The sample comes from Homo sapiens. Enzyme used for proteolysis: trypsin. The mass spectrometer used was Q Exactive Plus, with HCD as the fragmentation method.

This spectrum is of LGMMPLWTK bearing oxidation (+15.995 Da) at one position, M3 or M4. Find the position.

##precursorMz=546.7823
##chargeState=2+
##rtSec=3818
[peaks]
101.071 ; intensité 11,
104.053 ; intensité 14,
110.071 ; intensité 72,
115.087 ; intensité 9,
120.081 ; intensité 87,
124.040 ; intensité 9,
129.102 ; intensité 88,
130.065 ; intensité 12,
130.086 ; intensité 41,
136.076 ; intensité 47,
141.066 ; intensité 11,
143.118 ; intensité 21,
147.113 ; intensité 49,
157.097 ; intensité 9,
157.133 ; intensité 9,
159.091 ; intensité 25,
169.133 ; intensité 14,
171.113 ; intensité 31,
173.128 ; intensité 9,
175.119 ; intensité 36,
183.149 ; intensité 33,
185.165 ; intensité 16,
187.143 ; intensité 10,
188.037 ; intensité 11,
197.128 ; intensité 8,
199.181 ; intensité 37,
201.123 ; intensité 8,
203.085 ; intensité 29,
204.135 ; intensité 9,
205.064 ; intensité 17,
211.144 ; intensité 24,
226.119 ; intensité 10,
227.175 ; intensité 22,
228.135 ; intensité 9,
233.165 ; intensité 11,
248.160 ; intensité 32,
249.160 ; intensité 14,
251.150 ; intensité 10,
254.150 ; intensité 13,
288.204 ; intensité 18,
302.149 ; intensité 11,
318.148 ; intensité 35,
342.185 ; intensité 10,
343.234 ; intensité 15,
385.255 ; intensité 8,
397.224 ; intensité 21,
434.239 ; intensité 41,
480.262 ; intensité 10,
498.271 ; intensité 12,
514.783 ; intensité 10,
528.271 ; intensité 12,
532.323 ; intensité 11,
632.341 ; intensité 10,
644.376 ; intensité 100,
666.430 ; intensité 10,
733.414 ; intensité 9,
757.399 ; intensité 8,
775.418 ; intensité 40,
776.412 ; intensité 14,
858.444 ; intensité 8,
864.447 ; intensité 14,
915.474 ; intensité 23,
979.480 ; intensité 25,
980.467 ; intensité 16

The modification is on M3: LGM(+15.99)MPLWTK. M3 accounts for b3 at 318.148 and y6 at 775.418, which M4 cannot do.

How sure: 0.99
Assignments:
m/z 104.053: imm. M
m/z 129.102: y1-H2O
m/z 130.086: y1-NH3
m/z 143.118: a2
m/z 147.113: y1
m/z 159.091: imm. W
m/z 171.113: b2
m/z 248.160: y2
m/z 254.150: b3-CH4SO
m/z 318.148: b3
m/z 342.185: internal MPL
m/z 397.224: internal PLW
m/z 434.239: y3
m/z 498.271: internal PLWT
m/z 514.783: parent-CH4SO 2+
m/z 644.376: y5
m/z 757.399: y6-H2O
m/z 775.418: y6
m/z 915.474: y8-CH4SO
m/z 979.480: y8